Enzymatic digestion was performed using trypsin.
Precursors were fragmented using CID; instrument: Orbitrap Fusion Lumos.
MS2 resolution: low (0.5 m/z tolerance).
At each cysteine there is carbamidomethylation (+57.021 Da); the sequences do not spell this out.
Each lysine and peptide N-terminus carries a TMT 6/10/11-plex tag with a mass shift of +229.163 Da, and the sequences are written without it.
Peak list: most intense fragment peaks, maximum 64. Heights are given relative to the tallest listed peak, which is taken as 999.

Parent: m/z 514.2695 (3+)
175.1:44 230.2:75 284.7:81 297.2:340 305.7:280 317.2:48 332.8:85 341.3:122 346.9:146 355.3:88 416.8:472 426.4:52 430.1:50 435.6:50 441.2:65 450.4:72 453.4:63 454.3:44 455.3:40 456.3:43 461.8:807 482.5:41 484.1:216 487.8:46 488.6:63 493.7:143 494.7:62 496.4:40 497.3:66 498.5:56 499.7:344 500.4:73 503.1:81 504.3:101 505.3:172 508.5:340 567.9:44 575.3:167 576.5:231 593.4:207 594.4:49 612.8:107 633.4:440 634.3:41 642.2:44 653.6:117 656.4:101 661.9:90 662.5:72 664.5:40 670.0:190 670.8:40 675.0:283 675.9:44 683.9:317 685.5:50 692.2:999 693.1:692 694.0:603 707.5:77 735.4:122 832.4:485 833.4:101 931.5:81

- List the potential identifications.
  * SHRVPCGQNTR (prob. 0.99)

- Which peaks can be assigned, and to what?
  175.1 [y(1) +R], 575.3 [y(5)], 735.4 [y(6) +C], 832.4 [y(7) +P], 416.8 [y(7)++], 931.5 [y(8) +V], 612.8 [y(10)++ +HR], 317.2 [b(1) +S], 305.7 [b(3)++ +HR], 355.3 [b(4)++ +V], 484.1 [b(6)++ +PC], 576.5 [b(8)++ +GQ], 633.4 [b(9)++ +N], 683.9 [b(10)++ +T], 593.4 [b(3)-NH3], 675.0 [b(10)-H2O++], 426.4 [a(2)], 508.5 [precursor-H2O+++], 594.4 [b(3)-NH3 isotope], 833.4 [y(7) isotope]

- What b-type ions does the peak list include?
  b1, b3, b4, b6, b8, b9 and b10.

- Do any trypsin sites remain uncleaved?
  1 skipped, after R3.